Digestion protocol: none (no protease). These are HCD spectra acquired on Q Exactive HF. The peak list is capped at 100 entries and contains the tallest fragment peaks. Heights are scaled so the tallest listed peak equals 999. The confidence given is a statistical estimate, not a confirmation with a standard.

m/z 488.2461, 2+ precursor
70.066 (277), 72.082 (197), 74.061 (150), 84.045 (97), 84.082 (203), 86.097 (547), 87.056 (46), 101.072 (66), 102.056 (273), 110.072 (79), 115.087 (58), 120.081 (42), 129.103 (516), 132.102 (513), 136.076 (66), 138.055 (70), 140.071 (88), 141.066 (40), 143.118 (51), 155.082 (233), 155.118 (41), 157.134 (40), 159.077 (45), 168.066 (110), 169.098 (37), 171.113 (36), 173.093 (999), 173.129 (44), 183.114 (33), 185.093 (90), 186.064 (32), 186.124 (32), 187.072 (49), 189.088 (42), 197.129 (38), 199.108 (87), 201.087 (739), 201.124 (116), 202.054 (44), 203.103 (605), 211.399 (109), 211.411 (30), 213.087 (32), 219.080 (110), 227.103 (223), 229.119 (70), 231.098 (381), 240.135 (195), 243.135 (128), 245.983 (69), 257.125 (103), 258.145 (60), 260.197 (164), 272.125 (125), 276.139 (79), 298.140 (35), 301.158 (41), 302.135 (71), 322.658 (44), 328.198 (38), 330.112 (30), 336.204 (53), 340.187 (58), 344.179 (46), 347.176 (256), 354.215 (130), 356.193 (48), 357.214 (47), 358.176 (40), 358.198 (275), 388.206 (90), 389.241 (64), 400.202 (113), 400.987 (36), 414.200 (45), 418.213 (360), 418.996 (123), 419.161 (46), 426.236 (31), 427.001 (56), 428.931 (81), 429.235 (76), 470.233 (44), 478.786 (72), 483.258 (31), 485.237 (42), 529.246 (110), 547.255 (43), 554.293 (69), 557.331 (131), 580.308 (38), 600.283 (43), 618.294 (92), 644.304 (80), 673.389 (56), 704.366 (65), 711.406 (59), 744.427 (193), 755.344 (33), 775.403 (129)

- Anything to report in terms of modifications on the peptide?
  Yes, it has oxidation on M4.

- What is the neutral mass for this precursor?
  The calculation (m/z − 1.00728) × 2 returns 974.478 Da.

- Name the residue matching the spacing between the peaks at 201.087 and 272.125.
  Here the gap is 71.038, a match for alanine (A) with its residue mass of 71.037.

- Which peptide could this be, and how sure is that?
    AEAM[+15.9949]KAPEL: 0.99

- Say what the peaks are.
  imm P (70.066); imm E-18 (84.045); imm K-17 (84.082); imm L/I (86.097); imm E (102.056); y(1) (132.102); a(2) (173.093); b(2) (201.087); y(2)-18 (243.135); b(3) (272.125); int. APE (298.140); y(3)-18 (340.187); int. AM[+15.9949]K (347.176); b(7)^2+ (358.176); y(3) (358.198); y(7)^2+ (388.206); int. AM[+15.9949]KA (418.213); b(4) (419.161); int. KAPE (426.236); y(4) (429.235); b(5)-64 (483.258); b(5)-18 (529.246); b(5) (547.255); b(6)-64 (554.293); y(5) (557.331); b(6)-18 (600.283); b(6) (618.294); y(6) (704.366); y(7)-64 (711.406); y(7) (775.403)

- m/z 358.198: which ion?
  m/z 358.198 is identified as y(3), representing the last 3 residues (PEL), charge 1+.

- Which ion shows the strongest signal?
  mz=173.093; ion=a(2); description=the first 2 residues (AE), charge 1+, minus CO